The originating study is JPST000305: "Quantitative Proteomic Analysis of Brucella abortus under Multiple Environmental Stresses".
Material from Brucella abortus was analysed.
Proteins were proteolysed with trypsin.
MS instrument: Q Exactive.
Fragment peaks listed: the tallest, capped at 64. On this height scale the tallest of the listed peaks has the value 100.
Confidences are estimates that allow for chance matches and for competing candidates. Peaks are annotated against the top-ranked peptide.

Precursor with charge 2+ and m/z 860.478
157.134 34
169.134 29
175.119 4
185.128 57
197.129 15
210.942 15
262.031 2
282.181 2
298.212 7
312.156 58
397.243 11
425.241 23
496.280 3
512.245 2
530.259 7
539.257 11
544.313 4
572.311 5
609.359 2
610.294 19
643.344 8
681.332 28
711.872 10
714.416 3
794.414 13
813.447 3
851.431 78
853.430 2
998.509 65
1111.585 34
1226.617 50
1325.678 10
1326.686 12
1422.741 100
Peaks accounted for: y(1) = 175.119, y(4) = 539.257, y(5) = 610.294, y(6) = 681.332, y(7) = 794.414, y(8) = 851.431, y(9) = 998.509, y(10) = 1111.585, y(11) = 1226.617, y(12) = 1325.678, y(13) = 1422.741, y(13)(2+) = 711.872, b(2) = 185.128, b(3) = 298.212, b(6) = 609.359, a(2) = 157.134, internal-PV-CO = 169.134, internal-PV = 197.129, internal-PVD = 312.156, internal-IPVD = 425.241, internal-PVDLF = 572.311, y(12) iso1 = 1326.686
Call: AIIPVDLFGLAASYNR, probability 99%
Mods: none
Molecular formula: C80H126N20O22
Intensity explained: 91%
Bonds covered: 12 of 15
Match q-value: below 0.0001
Protein: DegT/DnrJ/EryC1/StrS family protein (BruAb1_1588, Q57BS1)